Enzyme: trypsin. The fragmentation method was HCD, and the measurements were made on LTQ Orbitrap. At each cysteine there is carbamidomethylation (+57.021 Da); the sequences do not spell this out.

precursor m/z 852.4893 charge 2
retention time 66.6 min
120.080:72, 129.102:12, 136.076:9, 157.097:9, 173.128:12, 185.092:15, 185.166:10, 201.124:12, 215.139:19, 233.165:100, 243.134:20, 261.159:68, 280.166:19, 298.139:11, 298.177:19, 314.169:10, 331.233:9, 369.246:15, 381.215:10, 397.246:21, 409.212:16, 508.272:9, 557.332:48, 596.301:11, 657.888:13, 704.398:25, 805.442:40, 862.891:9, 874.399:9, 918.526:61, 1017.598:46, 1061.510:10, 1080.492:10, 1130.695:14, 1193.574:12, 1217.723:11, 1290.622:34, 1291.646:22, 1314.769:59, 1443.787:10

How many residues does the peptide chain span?
Its length is 15 residues.

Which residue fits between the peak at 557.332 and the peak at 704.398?
The two peaks differ by 147.066; this matches phenylalanine (F), residue mass 147.068.

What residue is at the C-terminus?
Lysine (K)

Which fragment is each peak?
331.233 is y3 +AIK, 557.332 is y5 +PE, 704.398 is y6 +F, 805.442 is y7 +T, 918.526 is y8 +L, 1017.598 is y9 +V, 1130.695 is y10 +L, 1217.723 is y11 +S, 1314.769 is y12 +P, 657.888 is y12 2+, 1443.787 is y13 +E, 261.159 is b2 +FL, 129.102 is y1-H2O, 233.165 is a2, 157.097 is PS-CO internal, 173.128 is SL-CO internal, 185.092 is PS internal, 201.124 is SL internal, 215.139 is LT internal, 243.134 is LE internal, 280.166 is PSL-H2O internal, 298.139 is PEA internal, 298.177 is PSL internal, 314.169 is EAI internal, 397.246 is PSLV internal, 120.080 is imm. F

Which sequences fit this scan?
FLEPSLVLTFPEAIK
Certainty: 0.99
Other candidates: none

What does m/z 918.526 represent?
The peak at m/z 918.526 is assigned to y8, which represents the last 8 residues (LTFPEAIK), charge 1+.

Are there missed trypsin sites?
Missed sites: 0.

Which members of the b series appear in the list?
b2.

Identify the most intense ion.
m/z 233.165 = a2; the first 2 residues (FL), charge 1+, minus CO.